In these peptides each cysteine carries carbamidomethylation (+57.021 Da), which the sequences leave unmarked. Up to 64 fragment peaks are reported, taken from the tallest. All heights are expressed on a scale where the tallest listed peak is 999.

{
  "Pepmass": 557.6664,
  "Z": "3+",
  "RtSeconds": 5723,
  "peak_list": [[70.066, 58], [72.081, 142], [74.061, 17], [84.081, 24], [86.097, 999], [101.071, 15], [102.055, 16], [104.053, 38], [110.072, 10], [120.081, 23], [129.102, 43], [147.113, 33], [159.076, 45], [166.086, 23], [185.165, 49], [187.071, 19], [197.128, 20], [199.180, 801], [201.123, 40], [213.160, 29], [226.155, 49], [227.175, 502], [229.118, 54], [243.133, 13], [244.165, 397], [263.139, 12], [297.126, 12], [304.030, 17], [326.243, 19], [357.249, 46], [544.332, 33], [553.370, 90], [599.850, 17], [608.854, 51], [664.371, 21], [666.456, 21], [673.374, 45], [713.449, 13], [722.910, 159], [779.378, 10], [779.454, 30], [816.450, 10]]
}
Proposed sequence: LLVEEGLNHLPVLPK, probability 99%
Modified residues: none
Molecular formula: C78H131N19O21
Monoisotopic mass: 1669.9767 Da
Precursor mass error: +0.4 ppm
Explained intensity: 95%
Bonds covered: 10 of 14
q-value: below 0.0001
Observed mass: 1669.977 Da
Stretches of unproven order: G6-H9, P11-V12
Fragment assignments:
ion	m/z
imm. P	70.066
imm. V	72.081
y1 2+	74.061
imm. K-NH3	84.081
imm. L/I	86.097
imm. E	102.055
imm. H	110.072
y1-H2O	129.102
y1	147.113
internal-EG-CO	159.076
internal-LV-CO	185.165
internal-EG	187.071
internal-PV	197.128
a2	199.180
internal-VE-CO	201.123
internal-LV	213.160
y2-H2O	226.155
b2	227.175
internal-VE	229.118
y2	244.165
b3	326.243
y3	357.249
y10 2+	544.332
y5	553.370
y11-H2O 2+	599.850
y11 2+	608.854
y12-H2O 2+	664.371
y6	666.456
y12 2+	673.374
y13 2+	722.910
y14 2+	779.454

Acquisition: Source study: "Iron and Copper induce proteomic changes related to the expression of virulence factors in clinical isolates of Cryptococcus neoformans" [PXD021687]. The biological source of the sample is Cryptococcus neoformans VNI. Sample conditions: strain: clinical isolate 2807 (VNI); material: cytoplasmic protein extract of yeast cells; medium: minimal medium. The enzyme used for digestion was trypsin. Spectra were acquired on Q Exactive HF.